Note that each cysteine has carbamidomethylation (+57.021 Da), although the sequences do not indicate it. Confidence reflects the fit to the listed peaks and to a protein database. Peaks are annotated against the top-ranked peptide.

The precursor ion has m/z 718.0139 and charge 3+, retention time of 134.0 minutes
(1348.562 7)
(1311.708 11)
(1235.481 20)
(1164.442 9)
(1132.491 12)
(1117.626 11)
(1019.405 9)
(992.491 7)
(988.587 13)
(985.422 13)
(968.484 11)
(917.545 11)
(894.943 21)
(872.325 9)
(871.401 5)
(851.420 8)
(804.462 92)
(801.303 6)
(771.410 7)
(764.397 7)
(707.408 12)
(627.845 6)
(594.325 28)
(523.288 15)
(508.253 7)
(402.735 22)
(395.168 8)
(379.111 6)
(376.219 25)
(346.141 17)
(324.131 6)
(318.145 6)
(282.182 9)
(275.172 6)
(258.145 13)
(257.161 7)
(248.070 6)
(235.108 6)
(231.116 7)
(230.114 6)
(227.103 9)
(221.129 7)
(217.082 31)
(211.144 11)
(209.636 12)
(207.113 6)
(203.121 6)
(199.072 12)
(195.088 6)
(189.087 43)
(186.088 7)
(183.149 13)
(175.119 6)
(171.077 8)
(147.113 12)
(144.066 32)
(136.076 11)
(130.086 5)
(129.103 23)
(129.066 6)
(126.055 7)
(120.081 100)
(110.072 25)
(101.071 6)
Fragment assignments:
imm Q	101.071
imm H	110.072
imm F	120.081
y1-H2O	129.103
y1-NH3	130.086
y1	147.113
internal LP-CO	183.149
a2	189.087
internal GH	195.088
b2-H2O	199.072
internal MV-CO	203.121
internal FS-CO	207.113
internal LP	211.144
b2	217.082
internal TQ	230.114
internal MV	231.116
internal FS	235.108
internal SC	248.070
y2-H2O	257.161
y2-NH3	258.145
y2	275.172
internal ALP	282.182
internal GHE	324.131
b3-H2O	346.141
y3	376.219
internal SCM	379.111
internal GHEA	395.168
y7 2+	402.735
y4	523.288
y5	594.325
y11 2+	627.845
y6	707.408
y14 2+	771.410
y7	804.462
y15 2+	851.420
y16 2+	894.943
y8	917.545
y17 2+	968.484
y9	988.587
y10	1117.626
b10	1164.442
b11	1235.481
y12	1311.708
b12	1348.562
Peptide matches:
* DTFSCMVGHEALPLAFTQK: firm
Explained intensity: 80%; Bond coverage: 16 of 18; Source protein: Immunoglobulin heavy constant alpha 1 (IGHA1, P01876); Residues: 309-327; Taxon: Homo sapiens; Order not fixed by the main ion series: D1-T2, M6-V7

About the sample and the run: Sample source (organism): Homo sapiens. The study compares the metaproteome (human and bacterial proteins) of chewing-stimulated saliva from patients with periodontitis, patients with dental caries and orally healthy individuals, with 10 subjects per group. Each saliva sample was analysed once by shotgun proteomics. Sample conditions: material: stimulated saliva; extract: LysC and trypsin digest; method: nano-LC C18 reversed phase, Q Exactive HF, top12 DDA HCD. Fragmentation type: HCD.